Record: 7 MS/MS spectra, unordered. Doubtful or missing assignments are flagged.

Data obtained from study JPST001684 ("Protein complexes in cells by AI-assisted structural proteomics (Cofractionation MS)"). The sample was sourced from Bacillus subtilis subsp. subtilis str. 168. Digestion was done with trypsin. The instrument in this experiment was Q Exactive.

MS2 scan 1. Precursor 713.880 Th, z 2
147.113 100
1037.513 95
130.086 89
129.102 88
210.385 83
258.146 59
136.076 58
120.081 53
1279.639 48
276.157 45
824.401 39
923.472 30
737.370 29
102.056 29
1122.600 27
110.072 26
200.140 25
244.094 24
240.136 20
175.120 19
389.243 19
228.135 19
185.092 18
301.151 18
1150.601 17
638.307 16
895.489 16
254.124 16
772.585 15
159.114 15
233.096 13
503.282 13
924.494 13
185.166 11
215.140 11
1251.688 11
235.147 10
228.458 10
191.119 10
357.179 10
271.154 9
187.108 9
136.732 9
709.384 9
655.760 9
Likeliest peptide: NRYGFVSVNLEK isolated at M+1
Chance of being right: 0.99
Organism: Bacillus subtilis
Residues whose order the peaks leave open: N1-R2, Y3-F5
Explained peaks: 147.113 y1 +K, 276.157 y2 +E, 389.243 y3 +L, 503.282 y4 +N, 271.154 b2 +NR, 638.307 b5 +YGF, 737.370 b6 +V, 824.401 b7 +S, 923.472 b8 +V, 1037.513 b9 +N, 1150.601 b10 +L, 1279.639 b11 +E, 129.102 y1-18, 130.086 y1-17, 258.146 y2-18, 254.124 b2-17, 1122.600 a10, 159.114 int VS-28, 187.108 int VS, 200.140 int NL-28, 228.135 int NL, 301.151 int SVN, 357.179 int NLE, 102.056 imm. E, 120.081 imm. F, 136.076 imm. Y

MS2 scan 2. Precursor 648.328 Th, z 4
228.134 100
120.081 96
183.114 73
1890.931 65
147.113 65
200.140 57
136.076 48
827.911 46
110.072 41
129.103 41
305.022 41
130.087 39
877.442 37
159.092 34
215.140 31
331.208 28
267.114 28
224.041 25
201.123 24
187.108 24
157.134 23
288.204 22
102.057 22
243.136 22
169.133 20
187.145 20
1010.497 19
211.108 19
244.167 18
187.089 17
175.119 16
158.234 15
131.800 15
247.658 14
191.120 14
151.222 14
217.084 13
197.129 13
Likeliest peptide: none found

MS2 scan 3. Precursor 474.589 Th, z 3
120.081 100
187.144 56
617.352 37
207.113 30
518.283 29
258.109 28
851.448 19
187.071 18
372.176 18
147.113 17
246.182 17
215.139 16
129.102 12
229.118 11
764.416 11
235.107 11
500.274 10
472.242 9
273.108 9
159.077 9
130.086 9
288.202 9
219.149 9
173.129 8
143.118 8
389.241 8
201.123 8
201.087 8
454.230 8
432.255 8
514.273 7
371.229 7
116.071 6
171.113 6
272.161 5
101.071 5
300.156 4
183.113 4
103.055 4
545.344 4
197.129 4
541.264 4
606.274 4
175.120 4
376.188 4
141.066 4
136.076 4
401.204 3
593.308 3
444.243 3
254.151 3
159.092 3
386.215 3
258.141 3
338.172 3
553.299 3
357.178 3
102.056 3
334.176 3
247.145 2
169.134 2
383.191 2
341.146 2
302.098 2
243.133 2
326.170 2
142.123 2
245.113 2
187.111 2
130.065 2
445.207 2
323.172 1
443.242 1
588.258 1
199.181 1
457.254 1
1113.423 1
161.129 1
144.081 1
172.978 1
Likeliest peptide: TLGEAVSFVEE[+14.0157]VK
Chance of being right: 0.90
Organism: Bacillus subtilis
Residues whose order the peaks leave open: T1-L2
Explained peaks: 147.113 y1 +K, 246.182 y2 +V, 389.241 y3 +E[+14.0157], 518.283 y4 +E, 617.352 y5 +V, 764.416 y6 +F, 851.448 y7 +S, 215.139 b2 +TL, 272.161 b3 +G, 401.204 b4 +E, 472.242 b5 +A, 129.102 y1-18, 130.086 y1-17, 371.229 y3-18, 500.274 y4-18, 197.129 b2-18, 254.151 b3-18, 383.191 b4-18, 454.230 b5-18, 553.299 b6-18, 187.144 a2, 444.243 a5, 143.118 int LG-28, 159.077 int GE-28, 171.113 int LG, 187.071 int GE, 201.087 int EA, 201.123 int VE-28, 207.113 int SF-28, 219.149 int FV-28, 229.118 int VE, 235.107 int SF, 243.133 int E[+14.0157]V, 245.113 int EE[+14.0157]-28, 247.145 int FV, 258.109 int GEA, 273.108 int EE[+14.0157], 300.156 int LGE, 334.176 int VSF, 357.178 int GEAV, 372.176 int VEE[+14.0157], 376.188 int FVE, 102.056 imm. E, 120.081 imm. F

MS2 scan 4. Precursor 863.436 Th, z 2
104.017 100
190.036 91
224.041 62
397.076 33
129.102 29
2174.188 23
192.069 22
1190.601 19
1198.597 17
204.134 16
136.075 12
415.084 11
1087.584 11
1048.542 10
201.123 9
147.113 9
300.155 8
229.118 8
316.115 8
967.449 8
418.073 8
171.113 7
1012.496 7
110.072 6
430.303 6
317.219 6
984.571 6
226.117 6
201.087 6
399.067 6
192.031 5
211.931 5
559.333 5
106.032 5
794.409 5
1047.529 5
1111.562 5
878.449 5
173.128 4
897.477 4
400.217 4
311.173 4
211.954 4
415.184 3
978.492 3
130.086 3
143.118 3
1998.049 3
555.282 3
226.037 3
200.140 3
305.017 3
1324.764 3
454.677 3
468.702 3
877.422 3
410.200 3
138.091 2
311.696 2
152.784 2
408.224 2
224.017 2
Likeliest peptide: LDAEVSVDGNNLVVN[-17.0265]GK
Chance of being right: 0.30
Alternatives: anything else, 0.70
Explained peaks: 147.113 y1 +K, 204.134 y2 +G, 400.217 y4 +VN[-17.0265], 897.477 y9, 1012.496 y10 +D, 1111.562 y11 +V, 1198.597 y12 +S, 229.118 b2 +LD, 300.155 b3 +A, 129.102 y1-18, 130.086 y1-17, 201.123 a2

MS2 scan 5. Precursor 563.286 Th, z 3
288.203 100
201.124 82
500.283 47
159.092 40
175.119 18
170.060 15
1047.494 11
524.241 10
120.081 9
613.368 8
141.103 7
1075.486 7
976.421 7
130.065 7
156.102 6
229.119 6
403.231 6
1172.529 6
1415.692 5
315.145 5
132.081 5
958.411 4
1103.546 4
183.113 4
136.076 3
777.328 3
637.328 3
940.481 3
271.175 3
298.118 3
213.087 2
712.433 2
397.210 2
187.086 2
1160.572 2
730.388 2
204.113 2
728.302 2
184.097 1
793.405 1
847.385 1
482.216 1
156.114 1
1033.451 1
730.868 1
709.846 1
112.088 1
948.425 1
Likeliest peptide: unassigned

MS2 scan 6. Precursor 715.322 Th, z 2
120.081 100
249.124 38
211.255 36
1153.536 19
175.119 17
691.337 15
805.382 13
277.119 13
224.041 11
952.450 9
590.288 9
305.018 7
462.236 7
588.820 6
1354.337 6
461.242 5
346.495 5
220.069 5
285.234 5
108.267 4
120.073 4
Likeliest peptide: FESNFNTQATN[+0.9840]R
Chance of being right: 0.80
Alternatives: FESNFNTQ[+0.9840]ATNR, 0.15
Organism: Gallus gallus
Explained peaks for the leading candidate: 175.119 y1 +R, 462.236 y4 +ATN[+0.9840], 590.288 y5 +Q, 691.337 y6 +T, 805.382 y7 +N, 952.450 y8 +F, 1153.536 y10 +SN, 277.119 b2 +FE, 249.124 a2, 120.081 imm. F

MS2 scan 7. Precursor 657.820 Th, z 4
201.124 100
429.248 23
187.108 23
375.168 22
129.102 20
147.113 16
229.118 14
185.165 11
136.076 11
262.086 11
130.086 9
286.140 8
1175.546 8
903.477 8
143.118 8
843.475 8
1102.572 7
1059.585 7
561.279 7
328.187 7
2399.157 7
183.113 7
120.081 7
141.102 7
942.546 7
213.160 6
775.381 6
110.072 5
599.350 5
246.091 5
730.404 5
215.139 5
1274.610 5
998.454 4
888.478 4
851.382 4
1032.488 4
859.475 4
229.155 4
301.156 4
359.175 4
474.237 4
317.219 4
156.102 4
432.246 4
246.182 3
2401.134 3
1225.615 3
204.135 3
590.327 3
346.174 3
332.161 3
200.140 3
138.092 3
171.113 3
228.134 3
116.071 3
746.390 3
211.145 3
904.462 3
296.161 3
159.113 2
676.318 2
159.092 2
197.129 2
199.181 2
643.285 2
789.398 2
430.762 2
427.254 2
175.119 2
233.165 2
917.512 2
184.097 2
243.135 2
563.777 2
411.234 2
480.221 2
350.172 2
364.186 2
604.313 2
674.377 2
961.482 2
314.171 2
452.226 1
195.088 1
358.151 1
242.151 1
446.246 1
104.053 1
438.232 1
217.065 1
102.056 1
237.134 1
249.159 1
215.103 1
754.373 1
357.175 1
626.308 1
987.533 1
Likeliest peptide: DLGLDGHYHAFKVE[+14.0157]ENDLEDAVK
Chance of being right: 0.85
Alternatives: DLGLDGHYHAFKVEE[+14.0157]NDLEDAVK, 0.05
Organism: Bacillus subtilis
Residues whose order the peaks leave open: D1-L2, L4-K12, L18-E19
Explained peaks for the leading candidate: 147.113 y1 +K, 246.182 y2 +V, 317.219 y3 +A, 159.113 y3^2, 432.246 y4 +D, 674.377 y6 +LE, 789.398 y7 +D, 452.226 y8^2 +N, 1032.488 y9 +E, 1175.546 y10 +E[+14.0157], 1274.610 y11 +V, 229.118 b2 +DL, 286.140 b3 +G, 129.102 y1-18, 130.086 y1-17, 229.155 y2-17, 201.124 a2, 358.151 int GHY, 102.056 imm. E, 110.072 imm. H, 120.081 imm. F, 136.076 imm. Y